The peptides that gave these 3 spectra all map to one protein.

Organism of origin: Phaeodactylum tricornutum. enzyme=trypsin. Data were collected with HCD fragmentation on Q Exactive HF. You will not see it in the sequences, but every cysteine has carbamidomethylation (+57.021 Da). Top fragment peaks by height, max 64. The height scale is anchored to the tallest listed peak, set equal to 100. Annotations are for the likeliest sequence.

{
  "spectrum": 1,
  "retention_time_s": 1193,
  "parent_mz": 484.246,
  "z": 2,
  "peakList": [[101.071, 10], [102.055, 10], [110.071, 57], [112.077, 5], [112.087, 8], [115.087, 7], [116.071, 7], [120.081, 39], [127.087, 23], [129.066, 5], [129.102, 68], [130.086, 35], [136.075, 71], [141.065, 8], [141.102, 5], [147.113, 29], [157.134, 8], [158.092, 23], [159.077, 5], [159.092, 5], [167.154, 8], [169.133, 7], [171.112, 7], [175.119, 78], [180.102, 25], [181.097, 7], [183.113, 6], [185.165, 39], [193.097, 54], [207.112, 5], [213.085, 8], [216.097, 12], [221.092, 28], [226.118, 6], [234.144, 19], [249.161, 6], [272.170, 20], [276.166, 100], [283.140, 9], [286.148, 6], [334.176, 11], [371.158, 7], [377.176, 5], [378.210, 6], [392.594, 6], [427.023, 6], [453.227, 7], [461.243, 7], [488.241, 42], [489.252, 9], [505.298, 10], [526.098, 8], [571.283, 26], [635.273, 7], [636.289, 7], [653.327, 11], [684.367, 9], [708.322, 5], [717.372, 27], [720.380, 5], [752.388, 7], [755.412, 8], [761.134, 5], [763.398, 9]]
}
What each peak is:
175.119 → y1
377.176 → y3
653.327 → y5
752.388 → y6
216.097 → b2
158.092 → y1-NH3
636.289 → y5-NH3
112.087 → imm(R-NH3)
136.075 → imm(Y)
Rank 1: TNVYLSDR (prob. 90%)

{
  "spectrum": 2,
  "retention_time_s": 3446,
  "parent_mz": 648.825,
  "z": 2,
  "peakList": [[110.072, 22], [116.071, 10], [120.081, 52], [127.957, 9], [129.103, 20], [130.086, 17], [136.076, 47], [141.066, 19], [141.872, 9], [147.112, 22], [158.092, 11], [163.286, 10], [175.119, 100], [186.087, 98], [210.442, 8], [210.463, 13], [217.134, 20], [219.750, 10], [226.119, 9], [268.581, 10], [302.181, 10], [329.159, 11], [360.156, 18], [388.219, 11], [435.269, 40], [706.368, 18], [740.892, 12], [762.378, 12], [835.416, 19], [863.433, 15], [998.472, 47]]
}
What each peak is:
175.119 → y1
706.368 → y6
835.416 → y7
998.472 → y8
186.087 → b2
158.092 → a2
136.076 → imm(Y)
Rank 1: ANIYETLTSER (prob. 99%)

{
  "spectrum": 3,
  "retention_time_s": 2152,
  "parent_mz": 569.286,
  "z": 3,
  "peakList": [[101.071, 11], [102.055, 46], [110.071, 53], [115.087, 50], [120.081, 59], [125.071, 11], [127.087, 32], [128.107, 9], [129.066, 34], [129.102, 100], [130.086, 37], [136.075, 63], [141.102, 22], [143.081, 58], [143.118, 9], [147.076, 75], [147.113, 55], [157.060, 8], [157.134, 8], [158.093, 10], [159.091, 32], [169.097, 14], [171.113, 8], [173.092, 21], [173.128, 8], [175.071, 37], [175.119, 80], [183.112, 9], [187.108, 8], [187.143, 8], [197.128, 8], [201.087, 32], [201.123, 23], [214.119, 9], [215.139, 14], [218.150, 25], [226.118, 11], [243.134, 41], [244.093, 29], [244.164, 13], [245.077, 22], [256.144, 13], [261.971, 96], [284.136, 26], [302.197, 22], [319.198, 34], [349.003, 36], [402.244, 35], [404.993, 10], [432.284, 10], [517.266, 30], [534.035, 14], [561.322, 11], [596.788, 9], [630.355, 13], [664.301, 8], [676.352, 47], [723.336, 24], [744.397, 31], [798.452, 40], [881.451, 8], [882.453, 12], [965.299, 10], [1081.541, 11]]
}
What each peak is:
175.119 → y1
402.244 → y3
517.266 → y4
630.355 → y5
744.397 → y6
881.451 → y7
1081.541 → y9
143.081 → b2
214.119 → b3
158.093 → y1-NH3
596.788 → y10-NH3++
125.071 → b2-H2O
115.087 → a2
101.071 → imm(Q)
102.055 → imm(E)
110.071 → imm(H)
159.091 → imm(W)
Rank 1: AAAPWQAEHNIDVQR (prob. 99%)

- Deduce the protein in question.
  Uncharacterized protein (PTTT1_LOCUS54474, A0A8J9SI47).

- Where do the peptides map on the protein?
  AAAPWQAEHNIDVQR (77-91), ANIYETLTSER (438-448), TNVYLSDR (512-519).

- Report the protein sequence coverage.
  They account for 34 of the protein's 594 residues (6%).